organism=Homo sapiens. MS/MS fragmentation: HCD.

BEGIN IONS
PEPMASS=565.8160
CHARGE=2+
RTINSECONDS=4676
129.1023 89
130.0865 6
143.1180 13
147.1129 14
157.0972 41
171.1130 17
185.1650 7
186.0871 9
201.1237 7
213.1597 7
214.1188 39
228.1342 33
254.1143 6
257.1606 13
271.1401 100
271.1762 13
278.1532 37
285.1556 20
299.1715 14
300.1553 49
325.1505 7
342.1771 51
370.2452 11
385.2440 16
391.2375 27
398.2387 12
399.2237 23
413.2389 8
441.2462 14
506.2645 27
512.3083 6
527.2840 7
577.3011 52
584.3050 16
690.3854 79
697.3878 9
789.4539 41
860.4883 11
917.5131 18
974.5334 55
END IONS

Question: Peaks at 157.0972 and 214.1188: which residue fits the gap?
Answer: Taking the difference yields 57.0216, in agreement with glycine (G), residue mass 57.0215.

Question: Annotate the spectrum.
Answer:
mz,ion
147.1129,y1
278.1532,y2
391.2375,y3
506.2645,y4
577.3011,y5
690.3854,y6
789.4539,y7
860.4883,y8
917.5131,y9
974.5334,y10
157.0972,b1
214.1188,b2
271.1401,b3
342.1771,b4
441.2462,b5
130.0865,y1-NH3
129.1023,a1
143.1180,internal AV-CO
171.1130,internal AV
185.1650,internal VL-CO
186.0871,internal GGA
213.1597,internal VL
228.1342,internal GAV
285.1556,internal GGAV
300.1553,internal LAD
399.2237,internal VLAD
413.2389,internal LADI

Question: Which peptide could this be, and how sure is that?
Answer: [Carbamyl]-LGGAVLADIMK [secure]

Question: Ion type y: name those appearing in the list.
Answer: y1, y2, y3, y4, y5, y6, y7, y8, y9 and y10.

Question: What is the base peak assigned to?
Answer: The signal at m/z 271.1401 is annotated b3: the first 3 residues (LGG), charge 1+.